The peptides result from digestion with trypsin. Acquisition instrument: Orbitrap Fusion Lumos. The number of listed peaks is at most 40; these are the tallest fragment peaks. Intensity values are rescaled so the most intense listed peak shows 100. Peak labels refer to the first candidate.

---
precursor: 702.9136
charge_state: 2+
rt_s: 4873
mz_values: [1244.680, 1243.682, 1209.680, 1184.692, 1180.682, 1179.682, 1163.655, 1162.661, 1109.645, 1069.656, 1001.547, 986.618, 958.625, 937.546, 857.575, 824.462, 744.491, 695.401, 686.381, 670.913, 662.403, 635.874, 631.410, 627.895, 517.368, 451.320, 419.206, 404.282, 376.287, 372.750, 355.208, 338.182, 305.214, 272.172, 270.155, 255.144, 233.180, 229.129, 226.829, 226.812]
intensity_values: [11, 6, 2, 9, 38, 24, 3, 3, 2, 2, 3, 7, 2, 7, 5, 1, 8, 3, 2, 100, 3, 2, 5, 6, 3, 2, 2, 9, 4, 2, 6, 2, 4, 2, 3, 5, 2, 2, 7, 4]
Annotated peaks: 272.172 is y2 +PR, 419.206 is y3 +M[Oxidation], 1001.547 is y8, 404.282 is b1 +[TMTpro]-V, 517.368 is b2 +L, 631.410 is b3 +N, 744.491 is b4 +L, 857.575 is b5 +L, 986.618 is b6 +E, 255.144 is y2-17, 355.208 is y3-64, 824.462 is y7-64, 937.546 is y8-64, 1069.656 is b7-64, 376.287 is a1, 958.625 is a6, 670.913 is p-64^2+, 305.214 is cleaved tag
Suggested sequence: [TMTpro]-VLNLLEM[Oxidation]PR, probability 0.99
Molecular formula: C56[13C]7H110N14[15N]2O17S
Error: -0.3 ppm
Explained intensity: 56%
Bond coverage: 7 of 8
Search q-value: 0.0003